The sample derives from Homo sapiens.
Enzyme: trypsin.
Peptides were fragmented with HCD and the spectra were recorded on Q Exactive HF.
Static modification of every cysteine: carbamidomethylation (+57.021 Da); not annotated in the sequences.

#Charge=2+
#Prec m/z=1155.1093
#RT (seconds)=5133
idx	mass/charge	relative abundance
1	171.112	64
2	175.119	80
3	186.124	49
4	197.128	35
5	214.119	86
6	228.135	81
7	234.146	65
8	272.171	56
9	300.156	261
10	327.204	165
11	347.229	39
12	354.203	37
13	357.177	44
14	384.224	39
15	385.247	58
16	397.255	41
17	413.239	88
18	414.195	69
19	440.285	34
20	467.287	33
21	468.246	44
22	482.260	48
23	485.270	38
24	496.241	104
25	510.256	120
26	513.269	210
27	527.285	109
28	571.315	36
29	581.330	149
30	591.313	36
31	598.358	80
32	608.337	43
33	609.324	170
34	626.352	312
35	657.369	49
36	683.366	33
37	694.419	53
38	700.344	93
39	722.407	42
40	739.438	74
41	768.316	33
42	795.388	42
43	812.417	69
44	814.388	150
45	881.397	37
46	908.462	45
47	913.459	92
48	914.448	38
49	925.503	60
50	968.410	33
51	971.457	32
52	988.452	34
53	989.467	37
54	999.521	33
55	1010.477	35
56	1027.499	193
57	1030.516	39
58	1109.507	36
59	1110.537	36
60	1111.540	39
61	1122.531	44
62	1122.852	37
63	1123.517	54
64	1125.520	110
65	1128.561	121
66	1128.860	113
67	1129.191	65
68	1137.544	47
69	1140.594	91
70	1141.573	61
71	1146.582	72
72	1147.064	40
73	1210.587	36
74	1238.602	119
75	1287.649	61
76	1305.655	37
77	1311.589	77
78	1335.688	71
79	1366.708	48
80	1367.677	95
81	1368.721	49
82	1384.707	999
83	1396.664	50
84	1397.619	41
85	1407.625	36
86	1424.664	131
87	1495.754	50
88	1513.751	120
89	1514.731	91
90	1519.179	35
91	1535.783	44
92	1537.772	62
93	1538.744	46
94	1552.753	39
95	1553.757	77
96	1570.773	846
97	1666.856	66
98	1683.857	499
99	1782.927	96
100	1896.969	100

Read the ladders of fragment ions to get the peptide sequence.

From precursor m/z 1155.1093 and charge 2+, the neutral mass comes to 2308.204 Da.

The y series is read from the C-terminus and starts from water plus a proton (19.018):
y? 397.255: +378.237 = unidentified residues
y? 700.344: +303.089 = unidentified residues
y? 814.388: +114.044 = N
y? 913.459: +99.071 = V
y? 1027.499: +114.040 = N
y? 1140.594: +113.095 = L/I
y? 1287.649: +147.055 = F
y? 1384.707: +97.058 = P
y? 1513.751: +129.044 = E
y? 1570.773: +57.022 = G
y? 1683.857: +113.084 = L/I
y? 1782.927: +99.070 = V
y? 1896.969: +114.042 = N
Intact peptide (MH+) less the final y ion: 412.24 = unidentified residues

b ions in order from the N-terminus, measured from a proton (1.007):
b2 171.112: +170.105 = perhaps A + V, or G + L/I (order unknown)
b3 300.156: +129.044 = E
b4 413.239: +113.083 = L/I
b5 527.285: +114.046 = N
b6 626.352: +99.067 = V
b7 739.438: +113.086 = L/I
b? 925.503: +186.065 = perhaps W, or A + D, or E + G (order unknown)

These singly charged ions give only part of the sequence: (170.105 Da)ELNVLGEPFLNVN(303.089 Da)(378.237 Da). L is written for L/I.

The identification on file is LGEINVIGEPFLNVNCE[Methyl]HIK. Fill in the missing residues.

- LG: calculated 170.106, observed 170.105
- C[Carbamidomethyl]E[Methyl]: calculated 303.089, observed 303.089
- HIK: calculated 378.238, observed 378.237
Calculated mass 2308.189 Da; observed 2308.204 Da.

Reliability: 90%
Peaks accounted for: b2+ = 171.112, int(NV-CO) = 186.124, int(NV) = 214.119, int(IN) = 228.135, b3+ = 300.156, int(INV) = 327.204, int(EIN) = 357.177, int(NVIG) = 384.224, a4+ = 385.247, y3+ = 397.255, b4+ = 413.239, int(INVI) = 440.285, b5-NH3+ = 510.256, b5+ = 527.285, a6+ = 598.358, b6-H2O+ = 608.337, b6-NH3+ = 609.324, b6+ = 626.352, y5+ = 700.344, b7-NH3+ = 722.407, b7+ = 739.438, y6+ = 814.388, y7+ = 913.459, b9+ = 925.503, y8-NH3+ = 1010.477, y8+ = 1027.499, y9+ = 1140.594, precursor-NH3++ = 1146.582, y10+ = 1287.649, y11-H2O+ = 1366.708, y11-NH3+ = 1367.677, y11+ = 1384.707, y12-H2O+ = 1495.754, y12+ = 1513.751, y13-H2O+ = 1552.753, y13-NH3+ = 1553.757, y13+ = 1570.773, y14+ = 1683.857, y15+ = 1782.927, y16+ = 1896.969